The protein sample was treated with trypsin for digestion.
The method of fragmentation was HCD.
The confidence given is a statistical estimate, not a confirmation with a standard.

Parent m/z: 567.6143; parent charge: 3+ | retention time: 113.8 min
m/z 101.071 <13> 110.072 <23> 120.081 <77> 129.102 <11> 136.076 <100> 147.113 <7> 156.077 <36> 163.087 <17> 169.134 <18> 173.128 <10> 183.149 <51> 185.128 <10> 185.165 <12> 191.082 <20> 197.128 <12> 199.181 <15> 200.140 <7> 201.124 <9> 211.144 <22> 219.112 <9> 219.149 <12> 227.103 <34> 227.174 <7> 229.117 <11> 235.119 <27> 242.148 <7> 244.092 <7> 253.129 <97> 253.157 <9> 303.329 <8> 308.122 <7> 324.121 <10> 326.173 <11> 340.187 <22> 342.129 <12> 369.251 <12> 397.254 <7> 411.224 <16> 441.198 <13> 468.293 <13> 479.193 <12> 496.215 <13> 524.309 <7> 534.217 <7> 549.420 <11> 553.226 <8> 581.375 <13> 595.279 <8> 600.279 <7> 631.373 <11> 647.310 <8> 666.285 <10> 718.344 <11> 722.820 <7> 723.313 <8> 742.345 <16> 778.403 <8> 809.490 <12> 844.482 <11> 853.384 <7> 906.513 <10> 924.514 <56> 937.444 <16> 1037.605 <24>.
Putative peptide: SGYPEIALQFVQDPH
Match confidence: confident
Runners-up: none
Calculated mass: 1699.8206 Da; Backbone bonds with an ion: 9 of 14; Observed mass: 1699.821 Da; Stretches of unproven order: S1-Y3, P4-E5, L8-Q9, Q12-D13
Peak labels:
  136.076 Y immonium
  253.129 y2
  120.081 F immonium
  156.077 y1
  235.119 y2-H2O
  110.072 H immonium
  340.187 internal PEI
  742.345 y6
  411.224 internal PEIA
  496.215 y4
  101.071 Q immonium
  479.193 y4-NH3
  718.344 b7
  595.279 y5
  647.310 b6
  853.384 y7-NH3
  524.309 internal PEIAL
  308.122 b3
  534.217 b5